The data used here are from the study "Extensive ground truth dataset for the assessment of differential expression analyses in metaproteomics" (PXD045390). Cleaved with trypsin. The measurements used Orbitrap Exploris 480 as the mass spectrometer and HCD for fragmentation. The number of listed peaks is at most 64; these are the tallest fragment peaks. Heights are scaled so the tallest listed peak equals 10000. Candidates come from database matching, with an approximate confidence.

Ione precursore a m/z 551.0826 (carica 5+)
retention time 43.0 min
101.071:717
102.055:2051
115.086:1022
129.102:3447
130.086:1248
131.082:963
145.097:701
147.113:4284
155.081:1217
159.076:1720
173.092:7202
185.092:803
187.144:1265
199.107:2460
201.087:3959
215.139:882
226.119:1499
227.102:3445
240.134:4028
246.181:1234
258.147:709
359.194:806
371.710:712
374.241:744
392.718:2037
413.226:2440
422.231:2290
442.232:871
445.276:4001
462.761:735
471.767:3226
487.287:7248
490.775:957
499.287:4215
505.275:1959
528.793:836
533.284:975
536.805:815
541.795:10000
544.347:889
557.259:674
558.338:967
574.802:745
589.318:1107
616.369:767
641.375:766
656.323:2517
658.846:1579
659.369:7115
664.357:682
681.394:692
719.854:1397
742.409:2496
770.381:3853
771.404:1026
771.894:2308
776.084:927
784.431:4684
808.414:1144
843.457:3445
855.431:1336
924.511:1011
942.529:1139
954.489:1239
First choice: AEPEPPKAEAAPKEEPAPQPESKPAR (confidence 60%); else another sequence or form (confidence 40%)
Marked peaks: 558.338 (y5) | 784.431 (y7) | 392.718 (y7 2+) | 505.275 (y9 2+) | 589.318 (y11 2+) | 201.087 (b2) | 658.846 (b13 2+) | 173.092 (a2) | 101.071 (Q immonium) | 102.055 (E immonium)
Looks chimeric with: AGLAEDVAQVK (2+, m/z 550.80): 147.113 (y1) | 246.181 (y2) | 374.241 (y3) | 442.232 (b5) | 445.276 (y4) | 544.347 (y5) | 557.259 (b6) | 656.323 (b7) | 659.369 (y6) | 954.489 (b10)